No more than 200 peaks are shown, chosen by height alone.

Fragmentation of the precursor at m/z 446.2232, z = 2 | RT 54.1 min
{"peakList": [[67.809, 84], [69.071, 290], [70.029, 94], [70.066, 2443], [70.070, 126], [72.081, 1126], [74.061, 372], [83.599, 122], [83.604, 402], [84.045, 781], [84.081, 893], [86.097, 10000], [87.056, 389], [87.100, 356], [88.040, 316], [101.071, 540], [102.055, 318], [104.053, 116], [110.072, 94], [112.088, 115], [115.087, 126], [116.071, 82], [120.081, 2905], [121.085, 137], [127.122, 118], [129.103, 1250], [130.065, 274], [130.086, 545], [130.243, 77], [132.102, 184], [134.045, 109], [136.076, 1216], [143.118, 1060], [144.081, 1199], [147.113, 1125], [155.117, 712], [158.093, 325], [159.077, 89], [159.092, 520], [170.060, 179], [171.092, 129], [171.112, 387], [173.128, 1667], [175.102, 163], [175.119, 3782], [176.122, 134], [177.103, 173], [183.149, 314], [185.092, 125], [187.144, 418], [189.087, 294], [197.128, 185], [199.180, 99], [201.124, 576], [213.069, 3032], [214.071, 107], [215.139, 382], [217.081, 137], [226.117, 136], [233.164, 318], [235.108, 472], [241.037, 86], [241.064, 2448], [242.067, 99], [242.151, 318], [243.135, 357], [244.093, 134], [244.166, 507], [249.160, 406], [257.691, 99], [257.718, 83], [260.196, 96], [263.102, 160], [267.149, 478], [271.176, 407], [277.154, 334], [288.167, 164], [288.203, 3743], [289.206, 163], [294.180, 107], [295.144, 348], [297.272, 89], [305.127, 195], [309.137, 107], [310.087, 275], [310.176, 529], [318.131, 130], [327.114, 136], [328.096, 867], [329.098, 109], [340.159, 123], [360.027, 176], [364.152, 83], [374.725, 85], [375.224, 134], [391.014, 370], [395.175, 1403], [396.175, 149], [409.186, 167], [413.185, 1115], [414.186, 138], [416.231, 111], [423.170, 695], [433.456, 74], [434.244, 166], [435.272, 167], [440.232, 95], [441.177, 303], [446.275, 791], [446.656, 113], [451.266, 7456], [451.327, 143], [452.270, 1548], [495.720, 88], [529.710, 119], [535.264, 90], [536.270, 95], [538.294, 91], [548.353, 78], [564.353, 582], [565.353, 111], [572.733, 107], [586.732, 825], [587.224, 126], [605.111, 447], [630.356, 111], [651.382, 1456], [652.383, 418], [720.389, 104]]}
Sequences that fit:
#1 C(pyrocam)PSIYLR (confidence 65%)
Observed mass: 890.432 Da
Assignments:
y1: 175.119
y2: 288.203
y3: 451.266
y4: 564.353
y5: 651.382
y6(2+): 374.725
b2: 241.064
b3: 328.096
b4: 441.177
y1-17: 158.093
y2-17: 271.176
y3-17: 434.244
b3-18: 310.087
b4-18: 423.170
a2: 213.069
a4: 413.185
int(SI-28): 173.128
int(PS): 185.092
int(SI): 201.124
int(IY-28): 249.160
int(IY): 277.154
imm(P): 70.066
imm(L/I): 86.097
imm(R-17): 112.088
imm(Y): 136.076
imm(L/I) isotope: 87.100
y1 isotope: 176.122
a2 isotope: 214.071
b2 isotope: 242.067
y2 isotope: 289.206
b3 isotope: 329.098
a4 isotope: 414.186
y3 isotope: 452.270
y4 isotope: 565.353
y5 isotope: 652.383

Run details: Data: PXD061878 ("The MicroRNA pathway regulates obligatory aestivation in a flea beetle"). Source organism: Psylliodes chrysocephalus. Conditions of this sample: material: whole body, adult females (pool of 4). Proteolytic enzyme: trypsin. The fragmentation method was HCD, and the measurements were made on Q Exactive.